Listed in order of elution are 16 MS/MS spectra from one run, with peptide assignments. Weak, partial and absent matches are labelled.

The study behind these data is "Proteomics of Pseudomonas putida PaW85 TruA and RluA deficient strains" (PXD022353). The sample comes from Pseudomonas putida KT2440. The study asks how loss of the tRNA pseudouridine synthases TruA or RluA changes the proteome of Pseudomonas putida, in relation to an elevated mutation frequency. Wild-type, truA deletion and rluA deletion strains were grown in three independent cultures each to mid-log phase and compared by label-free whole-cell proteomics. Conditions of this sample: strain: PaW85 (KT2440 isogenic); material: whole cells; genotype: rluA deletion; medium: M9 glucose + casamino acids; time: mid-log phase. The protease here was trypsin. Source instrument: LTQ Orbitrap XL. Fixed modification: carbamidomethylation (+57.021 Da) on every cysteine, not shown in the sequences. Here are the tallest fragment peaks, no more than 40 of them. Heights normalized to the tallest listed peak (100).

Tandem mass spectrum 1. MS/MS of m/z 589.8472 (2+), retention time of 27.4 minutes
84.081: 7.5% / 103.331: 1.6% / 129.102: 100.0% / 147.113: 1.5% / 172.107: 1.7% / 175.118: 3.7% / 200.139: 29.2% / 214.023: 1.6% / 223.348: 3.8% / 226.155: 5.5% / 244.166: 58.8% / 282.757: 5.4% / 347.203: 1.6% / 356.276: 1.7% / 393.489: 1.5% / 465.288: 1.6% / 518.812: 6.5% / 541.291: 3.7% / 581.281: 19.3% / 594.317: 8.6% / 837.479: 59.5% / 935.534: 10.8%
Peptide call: no confident match

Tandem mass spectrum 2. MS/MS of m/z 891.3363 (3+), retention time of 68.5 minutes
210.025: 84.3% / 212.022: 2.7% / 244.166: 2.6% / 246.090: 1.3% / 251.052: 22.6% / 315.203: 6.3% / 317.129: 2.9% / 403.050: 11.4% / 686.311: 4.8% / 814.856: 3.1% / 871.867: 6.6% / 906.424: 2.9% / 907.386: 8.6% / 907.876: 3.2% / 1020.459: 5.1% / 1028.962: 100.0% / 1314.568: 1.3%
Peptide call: unassigned

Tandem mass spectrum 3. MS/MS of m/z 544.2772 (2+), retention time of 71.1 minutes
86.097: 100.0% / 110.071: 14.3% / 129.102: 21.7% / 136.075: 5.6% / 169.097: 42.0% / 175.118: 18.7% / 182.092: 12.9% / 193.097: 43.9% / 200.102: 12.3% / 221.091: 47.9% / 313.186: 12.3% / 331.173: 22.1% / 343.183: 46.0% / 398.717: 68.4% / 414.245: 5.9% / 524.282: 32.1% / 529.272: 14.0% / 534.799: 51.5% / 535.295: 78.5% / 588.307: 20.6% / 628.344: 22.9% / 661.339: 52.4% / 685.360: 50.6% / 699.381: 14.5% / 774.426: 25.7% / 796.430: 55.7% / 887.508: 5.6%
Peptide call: GYAPAVDAAPR
Certainty: fairly high, 85%
Chemical formula: C48H74N14O15
Precursor error: -5.5 ppm
Bond coverage: 7 of 10
Organism: Pseudomonas putida
Peak identities: 136.075 [Imm-Y] | 175.118 [y1] | 193.097 [a2] | 221.091 [b2] | 398.717 [y8++] | 414.245 [y4] | 529.272 [y5] | 628.344 [y6] | 699.381 [y7] | 796.430 [y8]

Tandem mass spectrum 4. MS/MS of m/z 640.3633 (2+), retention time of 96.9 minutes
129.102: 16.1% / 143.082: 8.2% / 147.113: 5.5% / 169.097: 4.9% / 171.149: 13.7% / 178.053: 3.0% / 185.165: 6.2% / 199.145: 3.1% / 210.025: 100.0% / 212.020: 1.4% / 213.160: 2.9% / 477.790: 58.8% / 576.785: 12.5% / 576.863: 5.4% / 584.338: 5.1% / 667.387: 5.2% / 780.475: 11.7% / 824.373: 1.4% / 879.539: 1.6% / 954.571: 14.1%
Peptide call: no peptide assigned

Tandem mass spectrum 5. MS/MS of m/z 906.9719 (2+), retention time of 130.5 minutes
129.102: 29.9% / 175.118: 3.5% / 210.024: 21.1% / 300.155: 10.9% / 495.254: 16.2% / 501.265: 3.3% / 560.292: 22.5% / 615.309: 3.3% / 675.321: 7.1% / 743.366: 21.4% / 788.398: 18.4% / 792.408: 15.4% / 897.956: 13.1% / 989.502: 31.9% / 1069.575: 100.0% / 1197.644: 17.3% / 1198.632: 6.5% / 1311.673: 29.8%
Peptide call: LDSGKNQPAILDAQWR with an M+1 precursor
Certainty: fairly high, 90%
Chemical formula: C79H126N24O25
Bond coverage: 8 of 15
Peak identities: 175.118 [y1] | 300.155 [int LDA] | 501.265 [b5] | 560.292 [y4] | 615.309 [b6] | 675.321 [y5] | 743.366 [b7] | 788.398 [y6] | 792.408 [y14++] | 897.956 [parent-NH3++] | 1069.575 [y9] | 1197.644 [y10] | 1311.673 [y11]

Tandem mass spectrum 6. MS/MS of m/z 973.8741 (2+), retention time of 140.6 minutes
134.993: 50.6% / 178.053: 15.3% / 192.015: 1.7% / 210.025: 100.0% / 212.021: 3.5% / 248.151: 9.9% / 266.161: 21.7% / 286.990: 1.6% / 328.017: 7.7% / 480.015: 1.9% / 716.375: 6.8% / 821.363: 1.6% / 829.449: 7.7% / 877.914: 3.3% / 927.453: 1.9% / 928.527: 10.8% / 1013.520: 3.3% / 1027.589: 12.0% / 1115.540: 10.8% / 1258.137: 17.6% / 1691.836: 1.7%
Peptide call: not identified

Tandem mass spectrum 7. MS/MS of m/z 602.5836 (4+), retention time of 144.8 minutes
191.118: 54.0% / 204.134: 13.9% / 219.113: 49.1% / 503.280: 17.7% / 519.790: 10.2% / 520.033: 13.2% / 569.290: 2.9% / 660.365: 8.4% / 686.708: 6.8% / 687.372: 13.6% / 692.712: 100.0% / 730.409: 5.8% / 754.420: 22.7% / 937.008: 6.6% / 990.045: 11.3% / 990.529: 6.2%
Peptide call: no peptide assigned

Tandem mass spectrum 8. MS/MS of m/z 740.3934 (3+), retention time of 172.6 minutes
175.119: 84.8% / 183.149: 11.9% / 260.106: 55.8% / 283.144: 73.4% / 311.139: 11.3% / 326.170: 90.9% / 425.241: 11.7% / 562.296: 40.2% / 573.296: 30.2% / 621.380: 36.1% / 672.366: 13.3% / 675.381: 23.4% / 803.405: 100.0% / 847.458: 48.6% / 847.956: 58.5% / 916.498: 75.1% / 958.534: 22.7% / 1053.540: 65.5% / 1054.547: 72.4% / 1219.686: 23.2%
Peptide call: no peptide assigned

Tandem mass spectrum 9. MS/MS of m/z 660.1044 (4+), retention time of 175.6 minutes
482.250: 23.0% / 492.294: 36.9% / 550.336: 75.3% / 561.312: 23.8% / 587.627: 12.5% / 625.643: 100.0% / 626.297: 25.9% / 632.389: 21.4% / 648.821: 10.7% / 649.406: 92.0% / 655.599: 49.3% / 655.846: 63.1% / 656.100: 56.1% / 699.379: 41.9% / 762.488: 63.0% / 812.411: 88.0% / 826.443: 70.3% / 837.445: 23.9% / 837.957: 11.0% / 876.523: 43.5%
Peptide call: not identified

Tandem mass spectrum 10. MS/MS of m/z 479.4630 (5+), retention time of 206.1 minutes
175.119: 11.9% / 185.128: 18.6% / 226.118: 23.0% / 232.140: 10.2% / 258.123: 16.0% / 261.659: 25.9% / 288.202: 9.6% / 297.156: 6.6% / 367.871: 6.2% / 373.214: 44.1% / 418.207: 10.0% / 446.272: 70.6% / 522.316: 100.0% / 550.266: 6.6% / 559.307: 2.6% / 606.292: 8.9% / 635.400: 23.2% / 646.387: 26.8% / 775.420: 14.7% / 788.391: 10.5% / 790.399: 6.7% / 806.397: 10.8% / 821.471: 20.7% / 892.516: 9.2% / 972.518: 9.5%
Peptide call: unassigned

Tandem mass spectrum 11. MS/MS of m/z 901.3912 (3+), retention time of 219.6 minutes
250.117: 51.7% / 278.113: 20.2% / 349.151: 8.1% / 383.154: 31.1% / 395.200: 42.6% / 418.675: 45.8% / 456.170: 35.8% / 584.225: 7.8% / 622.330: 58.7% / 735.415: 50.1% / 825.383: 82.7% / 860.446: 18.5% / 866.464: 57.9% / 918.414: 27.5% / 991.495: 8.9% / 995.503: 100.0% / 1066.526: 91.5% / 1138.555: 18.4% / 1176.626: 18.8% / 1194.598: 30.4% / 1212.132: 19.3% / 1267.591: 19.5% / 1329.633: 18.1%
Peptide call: no reliable match

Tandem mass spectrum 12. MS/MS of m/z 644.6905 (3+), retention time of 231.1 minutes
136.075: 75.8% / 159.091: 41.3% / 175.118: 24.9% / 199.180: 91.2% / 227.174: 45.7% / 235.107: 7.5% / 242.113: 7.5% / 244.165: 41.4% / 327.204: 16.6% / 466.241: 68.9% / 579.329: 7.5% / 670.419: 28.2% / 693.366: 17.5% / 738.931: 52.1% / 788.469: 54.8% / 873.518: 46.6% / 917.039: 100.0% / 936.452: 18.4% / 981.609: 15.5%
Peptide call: unassigned

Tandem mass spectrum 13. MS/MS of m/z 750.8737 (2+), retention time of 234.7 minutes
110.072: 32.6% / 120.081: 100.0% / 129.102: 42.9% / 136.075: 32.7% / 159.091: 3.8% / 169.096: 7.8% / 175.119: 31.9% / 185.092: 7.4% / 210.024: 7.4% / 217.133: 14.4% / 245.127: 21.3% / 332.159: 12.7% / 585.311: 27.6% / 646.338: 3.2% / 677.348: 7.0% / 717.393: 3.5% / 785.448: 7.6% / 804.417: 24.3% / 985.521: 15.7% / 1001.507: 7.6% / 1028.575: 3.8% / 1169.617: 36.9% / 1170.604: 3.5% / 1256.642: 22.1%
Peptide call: none found

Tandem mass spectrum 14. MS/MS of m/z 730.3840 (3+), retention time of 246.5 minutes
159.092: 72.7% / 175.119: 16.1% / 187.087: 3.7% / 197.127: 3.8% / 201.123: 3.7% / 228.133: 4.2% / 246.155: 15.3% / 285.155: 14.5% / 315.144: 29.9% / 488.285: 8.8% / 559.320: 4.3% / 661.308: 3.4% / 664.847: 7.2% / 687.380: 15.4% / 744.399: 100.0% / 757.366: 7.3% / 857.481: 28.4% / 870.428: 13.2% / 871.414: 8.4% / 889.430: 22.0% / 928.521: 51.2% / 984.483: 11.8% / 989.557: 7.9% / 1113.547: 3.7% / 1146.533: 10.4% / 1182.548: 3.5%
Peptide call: ALYPELSSEQITGLQAELAR
Certainty: fairly high, 85%
Chemical formula: C96H157N25O33
Precursor error: -3.4 ppm
Bond coverage: 6 of 19
Organism: Pseudomonas putida
Peak identities: 175.119 [y1] | 246.155 [y2] | 488.285 [y4] | 559.320 [y5] | 687.380 [b6] | 857.481 [y8]
Apparently also in the isolation window: INGITEEIM[Oxidation]EIALGQALEAR (3+, m/z 729.72): 228.133 [b2] | 285.155 [b3] | 744.399 [y7] | 928.521 [y9] | 1146.533 [b10]

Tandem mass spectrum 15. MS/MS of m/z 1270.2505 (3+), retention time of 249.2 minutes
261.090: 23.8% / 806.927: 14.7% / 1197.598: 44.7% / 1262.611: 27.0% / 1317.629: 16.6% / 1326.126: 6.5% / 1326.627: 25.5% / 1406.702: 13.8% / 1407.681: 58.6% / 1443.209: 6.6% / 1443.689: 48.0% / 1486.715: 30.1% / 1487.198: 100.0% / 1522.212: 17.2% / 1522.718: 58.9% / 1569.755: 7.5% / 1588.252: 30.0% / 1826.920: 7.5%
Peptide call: none found

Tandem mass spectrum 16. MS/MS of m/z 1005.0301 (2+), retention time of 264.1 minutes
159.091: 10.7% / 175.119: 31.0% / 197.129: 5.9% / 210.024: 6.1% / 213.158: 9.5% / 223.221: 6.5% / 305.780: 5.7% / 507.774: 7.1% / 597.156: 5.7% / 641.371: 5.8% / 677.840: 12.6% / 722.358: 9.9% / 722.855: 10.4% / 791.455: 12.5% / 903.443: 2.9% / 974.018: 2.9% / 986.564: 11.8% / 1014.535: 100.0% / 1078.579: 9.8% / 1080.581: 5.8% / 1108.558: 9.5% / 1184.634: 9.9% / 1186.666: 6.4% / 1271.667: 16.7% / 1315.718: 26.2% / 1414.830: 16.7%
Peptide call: no confident match